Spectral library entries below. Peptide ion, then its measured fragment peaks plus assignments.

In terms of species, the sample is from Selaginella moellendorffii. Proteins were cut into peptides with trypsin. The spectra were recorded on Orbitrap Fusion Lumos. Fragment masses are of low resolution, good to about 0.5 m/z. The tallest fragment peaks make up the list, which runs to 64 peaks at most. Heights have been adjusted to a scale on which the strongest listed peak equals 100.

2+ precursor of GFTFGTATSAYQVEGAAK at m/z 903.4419
664.47;22 = b7-H2O
702.38;13
728.45;11
733.61;11
742.14;19
748.82;10
751.22;13 = y15++
765.57;13 = b8-H2O
781.14;10
783.75;14 = b8
792.71;10
801.66;14 = y16++
805.17;11
817.77;15
823.33;24
830.53;10
831.49;11
846.63;19
848.93;10
852.45;19
862.59;18
865.73;53 = y8
868.88;10
869.82;15
870.73;32 = b9
872.46;12
873.61;17
874.73;10
876.85;45
882.06;19
883.19;11
885.59;100
886.55;33
887.44;15
888.53;12
890.53;39
891.56;26
893.92;27
894.78;42 = precursor-H2O++
923.73;13 = b10-H2O
936.68;28 = y9
944.29;20
947.09;10
957.61;10
1019.78;13
1021.79;10
1023.79;41 = y10
1024.73;11 = y10 isotope
1056.40;10
1057.50;13
1061.80;12
1086.62;15
1100.42;11
1106.65;30
1124.81;70 = y11
1125.81;25 = y11 isotope
1126.73;13
1129.83;13
1136.97;11
1195.90;14 = y12
1230.93;12
1296.96;12 = y13
1336.78;10
1426.70;10
ID confidence: 99%

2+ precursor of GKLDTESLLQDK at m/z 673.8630
503.39;9 = y4
571.81;8
573.53;9
580.34;10
584.25;11
588.70;9
600.14;12
601.52;13
603.76;9
604.66;14
607.77;13
613.76;25
617.73;10
629.86;10
635.52;9
636.91;10
637.72;15
638.84;24
639.83;11
641.08;14
642.25;14
643.53;13
644.63;18 = b6
646.52;15
647.68;18
650.18;12
651.98;14
652.73;30
653.74;18
655.55;37
656.43;53
657.67;47
658.82;17
659.93;12
662.48;18
663.72;33
664.68;100 = precursor-H2O++
665.45;37
703.58;9 = y6
759.43;11
762.17;10
768.11;23
777.51;8
784.55;17
799.76;14
800.60;18
801.70;8
805.61;40
810.86;9
817.16;9
820.34;9
832.57;10 = y7
839.55;9
845.50;13
855.08;8
858.68;8
876.34;10
920.46;23
932.88;9
933.69;9 = y8
957.67;9 = b9
1048.80;21 = y9
1161.88;21 = y10
1162.88;13 = y10 isotope
ID confidence: 99%

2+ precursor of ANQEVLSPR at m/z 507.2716
218.20;9
231.27;4
244.15;6
259.11;6
272.24;27 = y2
276.23;15
314.22;6 = b3
359.26;100 = y3
360.14;19 = y3 isotope
373.22;7
381.30;20
382.23;6
405.94;14
414.95;36 = y7++
426.33;8 = b4-NH3
433.64;4
438.41;4
443.24;18 = b4
444.27;6 = b4 isotope
457.40;5
471.68;9
472.37;62 = y4
473.35;10 = y4 isotope
474.32;6
475.28;7
481.86;5
485.20;8
489.58;52
490.45;18
491.80;6
494.47;27
495.45;9
498.16;78 = precursor-H2O++
498.96;71
500.67;6
501.75;5
525.37;11 = b5-NH3
542.40;30 = b5
543.39;12 = b5 isotope
571.55;30 = y5
572.48;10 = y5 isotope
615.41;17
616.44;5
621.47;6
628.51;4
637.42;5 = b6-H2O
638.41;34 = b6-NH3
639.45;9 = b6-NH3 isotope
655.44;83 = b6
656.46;22 = b6 isotope
700.56;36 = y6
701.62;11 = y6 isotope
724.49;7 = b7-H2O
725.48;14 = b7-NH3
737.58;98
738.57;58
739.56;11
742.48;24 = b7
743.62;6 = b7 isotope
778.43;17
779.50;5
828.64;20 = y7
829.62;8 = y7 isotope
849.61;6
ID confidence: 99%

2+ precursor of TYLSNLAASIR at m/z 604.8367
237.24;20 = a2
265.13;18 = b2
375.40;21 = y3
378.39;16 = b3
428.67;9
446.34;22 = y4
465.33;17 = b4
472.95;17 = y9++
474.03;9
517.47;43 = y5
518.51;12 = y5 isotope
519.57;19
529.60;11
532.97;16
538.58;11
543.29;10
551.47;9
561.19;15
569.55;9
570.69;12
575.21;12
577.78;12
579.38;13 = b5
583.70;17
584.42;9
586.28;35
587.44;61
588.63;12
589.45;9
590.39;8
591.42;16
592.25;100
593.25;20
595.19;62
596.16;68 = precursor-H2O++
597.24;19
630.40;12 = y6
631.43;9
648.51;9
675.70;14
686.57;9
688.61;9
692.51;17 = b6
693.78;10
710.97;11
712.93;13
731.57;15
734.15;11
744.67;14 = y7
745.74;13
746.51;13 = b7-NH3
754.59;13
763.70;10
771.55;10
784.83;9
800.79;10
816.61;9 = b8-H2O
817.62;16
831.64;58 = y8
832.72;23 = y8 isotope
834.66;18 = b8
944.71;82 = y9
945.79;28 = y9 isotope
946.85;14
ID confidence: 99%

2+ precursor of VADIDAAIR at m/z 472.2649
170.91;15
286.33;16 = b3
311.32;9
325.28;6
329.24;7
351.33;7
359.14;10
371.03;12
378.08;6
395.69;7
399.29;13 = b4
400.98;14
402.32;8
406.95;8
415.06;6
416.03;6
423.48;14
424.21;6
428.32;23
429.38;14
430.41;13 = y4
435.26;9
436.70;15
447.65;25
450.41;10
453.15;20
454.27;74
455.44;31
460.58;6
462.60;90
463.50;100 = precursor-H2O++
466.70;7
497.84;7
512.42;12
541.52;6
543.95;15
545.45;40 = y5
546.34;8 = y5 isotope
552.78;8
570.68;7
585.46;11 = b6
600.60;8
607.35;6
615.43;8
616.95;8
621.17;6
630.44;6
636.46;7
646.37;8
658.55;16 = y6
659.47;10
664.17;6
672.18;11
727.82;11
728.62;7
769.50;10 = b8
770.71;6
773.54;77 = y7
774.63;45 = y7 isotope
814.66;33
815.61;16
816.76;7
844.59;19 = y8
845.56;6 = y8 isotope
ID confidence: 99%